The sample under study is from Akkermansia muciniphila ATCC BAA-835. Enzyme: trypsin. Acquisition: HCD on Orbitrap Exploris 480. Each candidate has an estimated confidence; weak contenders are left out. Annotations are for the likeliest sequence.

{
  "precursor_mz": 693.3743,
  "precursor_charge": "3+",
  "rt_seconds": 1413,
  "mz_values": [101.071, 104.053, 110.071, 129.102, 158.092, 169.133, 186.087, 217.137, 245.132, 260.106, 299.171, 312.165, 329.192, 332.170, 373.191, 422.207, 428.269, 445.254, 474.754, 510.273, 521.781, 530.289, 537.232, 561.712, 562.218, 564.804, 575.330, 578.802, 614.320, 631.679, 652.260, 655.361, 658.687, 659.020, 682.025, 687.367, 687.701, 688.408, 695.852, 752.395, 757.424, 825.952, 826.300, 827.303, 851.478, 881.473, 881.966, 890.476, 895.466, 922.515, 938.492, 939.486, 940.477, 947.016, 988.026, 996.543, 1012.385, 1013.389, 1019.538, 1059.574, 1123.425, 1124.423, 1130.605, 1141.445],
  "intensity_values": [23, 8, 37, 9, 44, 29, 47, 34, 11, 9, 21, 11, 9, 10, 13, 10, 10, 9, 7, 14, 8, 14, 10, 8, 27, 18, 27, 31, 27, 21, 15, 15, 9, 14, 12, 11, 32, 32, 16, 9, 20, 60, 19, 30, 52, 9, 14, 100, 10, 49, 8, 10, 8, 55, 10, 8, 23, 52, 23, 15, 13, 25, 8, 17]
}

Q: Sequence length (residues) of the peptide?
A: It has 18 residues.

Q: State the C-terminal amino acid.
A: Arginine [R].

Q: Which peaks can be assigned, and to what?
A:
110.071  Imm-H
158.092  a2
186.087  b2
299.171  b3
312.165  y3-NH3
329.192  y3
474.754  b8++
510.273  b9++
521.781  y9-NH3++
530.289  y9++
575.330  y5
578.802  b10++
614.320  b11++
631.679  y16+++
655.361  y17+++
687.367  parent-H2O+++
687.701  parent-NH3+++
688.408  y6
695.852  b12++
752.395  b13++
757.424  y13++
825.952  y14++
851.478  y7
881.473  y15-H2O++
881.966  y15-NH3++
890.476  y15++
895.466  b16-NH3++
922.515  y8
947.016  y16++
1019.538  b9
1059.574  y9
1130.605  y10

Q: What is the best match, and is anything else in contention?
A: NAIEHNRLAHAYLFVGPR - very high, 99%